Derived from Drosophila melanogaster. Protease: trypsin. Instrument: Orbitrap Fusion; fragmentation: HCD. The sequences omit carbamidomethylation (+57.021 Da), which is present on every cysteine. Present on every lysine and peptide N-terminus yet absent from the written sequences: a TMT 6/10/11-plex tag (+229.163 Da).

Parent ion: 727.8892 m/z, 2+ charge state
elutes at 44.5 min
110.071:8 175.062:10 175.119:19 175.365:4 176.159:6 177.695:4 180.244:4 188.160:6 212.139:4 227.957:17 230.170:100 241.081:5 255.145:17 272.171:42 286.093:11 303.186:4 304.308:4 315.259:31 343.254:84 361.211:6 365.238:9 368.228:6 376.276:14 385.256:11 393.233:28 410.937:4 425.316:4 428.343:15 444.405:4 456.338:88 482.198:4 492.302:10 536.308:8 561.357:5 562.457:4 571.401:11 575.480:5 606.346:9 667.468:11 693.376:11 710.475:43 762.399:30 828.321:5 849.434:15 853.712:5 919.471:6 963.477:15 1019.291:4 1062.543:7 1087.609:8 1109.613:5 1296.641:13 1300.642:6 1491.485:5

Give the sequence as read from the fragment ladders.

Precursor record: m/z 727.8892 | charge 2+ | neutral mass 1453.764 Da.

Reading the y ions from the C-terminus, with water plus a proton (19.018) as the start:
y1 376.276: +357.258 = K(+229.16)
y2 536.308: +160.032 = C(+57.02)
y4 762.399: +226.091 = a gap that fits E + P (order open)
y5 849.434: +87.035 = S
y6 963.477: +114.043 = N
y7 1062.543: +99.066 = V
Last y ion to MH+: 392.23 = Y with the terminal +229.16

We read the b series from the N-terminus, starting from a proton (1.007):
b1 393.233: +392.226 = Y with the terminal +229.16
b2 492.302: +99.069 = V
b3 606.346: +114.044 = N
b4 693.376: +87.030 = S
b6 919.471: +226.095 = a gap that fits E + P (order open)
(MH+ - H2O) less the final b ion: 517.29 = a gap that fits C(+57.02) + K(+229.16) (order open)

Result: YVNS[gap 226.095]CK, incomplete where a mass is shown.

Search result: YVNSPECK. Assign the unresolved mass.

- PE: calculated 226.095, observed 226.095
Whole peptide: calculated 1453.764 Da, measured 1453.764.

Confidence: 99%
Peak annotations: y1+ = 376.28, y2+ = 536.31, y4+ = 762.40, y5+ = 849.43, y6+ = 963.48, y7+ = 1062.54, b1+ = 393.23, b2+ = 492.30, b3+ = 606.35, b4+ = 693.38, b6+ = 919.47, a1+ = 365.24, cleaved tag = 230.17